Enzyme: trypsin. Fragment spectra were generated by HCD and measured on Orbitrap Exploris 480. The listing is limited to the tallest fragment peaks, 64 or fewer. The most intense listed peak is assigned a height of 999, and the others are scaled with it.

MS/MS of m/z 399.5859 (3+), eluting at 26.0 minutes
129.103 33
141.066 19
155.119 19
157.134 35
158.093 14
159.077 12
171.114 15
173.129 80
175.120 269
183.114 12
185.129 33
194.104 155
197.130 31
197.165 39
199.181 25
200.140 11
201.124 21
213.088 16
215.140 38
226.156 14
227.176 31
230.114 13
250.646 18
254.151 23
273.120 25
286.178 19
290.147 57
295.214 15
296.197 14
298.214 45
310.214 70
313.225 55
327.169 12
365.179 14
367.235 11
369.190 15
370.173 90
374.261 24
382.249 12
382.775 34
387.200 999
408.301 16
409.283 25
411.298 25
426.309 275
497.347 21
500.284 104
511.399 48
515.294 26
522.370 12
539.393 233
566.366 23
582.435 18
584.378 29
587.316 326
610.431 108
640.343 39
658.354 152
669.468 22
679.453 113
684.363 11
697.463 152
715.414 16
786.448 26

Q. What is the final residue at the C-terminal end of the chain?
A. Arginine, i.e. R.

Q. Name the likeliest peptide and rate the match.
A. KALLLASLPDR [near certain]

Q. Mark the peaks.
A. int(AS-H2O) = 141.066, int(AL-CO) = 157.134, y1-NH3 = 158.093, int(AS) = 159.077, int(SL-CO) = 173.129, y1 = 175.120, b2-NH3 = 183.114, int(AL) = 185.129, y3++ = 194.104, int(LL-CO) = 199.181, b2 = 200.140, int(SL) = 201.124, int(PD) = 213.088, int(LL) = 227.176, y4++ = 250.646, y2-NH3 = 273.120, y2 = 290.147, b3-H2O = 295.214, b3-NH3 = 296.197, int(ALL) = 298.214, b3 = 313.225, y3-H2O = 369.190, y3-NH3 = 370.173, y3 = 387.200, b4-H2O = 408.301, b4-NH3 = 409.283, int(ALLL) = 411.298, b4 = 426.309, y4 = 500.284, a5 = 511.399, b5-NH3 = 522.370, b5 = 539.393, a6 = 582.435, y5 = 587.316, b6 = 610.431, y6-H2O = 640.343, y6 = 658.354, a7 = 669.468, b7-H2O = 679.453, b7 = 697.463

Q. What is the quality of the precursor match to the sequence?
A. The theoretical value, m/z 399.5836, yields a relative error of +5.9 ppm.

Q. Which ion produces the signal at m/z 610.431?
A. At m/z 610.431: b6, corresponding to the first 6 residues (KALLLA), charge 1+.